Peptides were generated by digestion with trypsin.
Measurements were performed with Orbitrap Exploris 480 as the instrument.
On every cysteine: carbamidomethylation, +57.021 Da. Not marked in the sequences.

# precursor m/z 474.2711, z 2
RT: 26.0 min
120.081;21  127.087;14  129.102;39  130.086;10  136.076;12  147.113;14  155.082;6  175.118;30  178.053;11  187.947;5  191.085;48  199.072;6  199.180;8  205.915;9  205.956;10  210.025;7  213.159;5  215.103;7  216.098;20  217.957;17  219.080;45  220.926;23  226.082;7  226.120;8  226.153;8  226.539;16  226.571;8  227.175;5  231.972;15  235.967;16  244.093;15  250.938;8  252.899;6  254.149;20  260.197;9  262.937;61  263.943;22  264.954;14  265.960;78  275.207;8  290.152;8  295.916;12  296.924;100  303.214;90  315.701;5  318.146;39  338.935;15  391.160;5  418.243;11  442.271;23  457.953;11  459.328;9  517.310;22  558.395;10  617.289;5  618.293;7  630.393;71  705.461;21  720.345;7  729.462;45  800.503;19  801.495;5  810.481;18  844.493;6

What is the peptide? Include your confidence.
M(+15.99)AVLVDKR
Assignment confidence: confident

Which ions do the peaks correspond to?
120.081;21 [none]  127.087;14 [none]  129.102;39 [none]  130.086;10 [none]  136.076;12 [none]  147.113;14 [none]  155.082;6 [b2-CH4SO]  175.118;30 [y1]  178.053;11 [none]  187.947;5 [none]  191.085;48 [a2]  199.072;6 [none]  199.180;8 [none]  205.915;9 [none]  205.956;10 [none]  210.025;7 [none]  213.159;5 [none]  215.103;7 [none]  216.098;20 [none]  217.957;17 [none]  219.080;45 [b2]  220.926;23 [none]  226.082;7 [none]  226.120;8 [none]  226.153;8 [none]  226.539;16 [none]  226.571;8 [none]  227.175;5 [none]  231.972;15 [none]  235.967;16 [none]  244.093;15 [none]  250.938;8 [none]  252.899;6 [none]  254.149;20 [b3-CH4SO]  260.197;9 [none]  262.937;61 [none]  263.943;22 [none]  264.954;14 [none]  265.960;78 [none]  275.207;8 [none]  290.152;8 [a3]  295.916;12 [none]  296.924;100 [none]  303.214;90 [y2]  315.701;5 [y5(2+)]  318.146;39 [b3]  338.935;15 [none]  391.160;5 [none]  418.243;11 [y3]  442.271;23 [prec-CH4SO(2+)]  457.953;11 [none]  459.328;9 [none]  517.310;22 [y4]  558.395;10 [none]  617.289;5 [none]  618.293;7 [none]  630.393;71 [y5]  705.461;21 [none]  720.345;7 [none]  729.462;45 [y6]  800.503;19 [y7]  801.495;5 [none]  810.481;18 [none]  844.493;6 [none]